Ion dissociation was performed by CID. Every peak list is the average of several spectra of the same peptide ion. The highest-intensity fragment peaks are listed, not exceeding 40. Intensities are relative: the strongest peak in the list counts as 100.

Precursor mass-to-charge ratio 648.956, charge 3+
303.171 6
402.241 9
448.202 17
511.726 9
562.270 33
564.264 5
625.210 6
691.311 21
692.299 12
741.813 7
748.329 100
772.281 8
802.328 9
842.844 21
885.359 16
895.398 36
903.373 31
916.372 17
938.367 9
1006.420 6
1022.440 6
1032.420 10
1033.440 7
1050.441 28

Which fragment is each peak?
303.171 -> y2; 402.241 -> y3; 562.270 -> y4; 691.311 -> y5; 748.329 -> y6; 895.398 -> y7; 448.202 -> y7(2+); 741.813 -> y12(2+); 842.844 -> y14(2+); 916.372 -> y15(2+); 802.328 -> b7; 903.373 -> b8; 1050.441 -> b9; 885.359 -> b8-H2O; 1032.420 -> b9-H2O; 1022.440 -> a9; 1033.440 -> b9-H2O M+1

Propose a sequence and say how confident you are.
IFSDHDSTFFGEC[Carbamidomethyl]VQR
Posterior probability: 0.99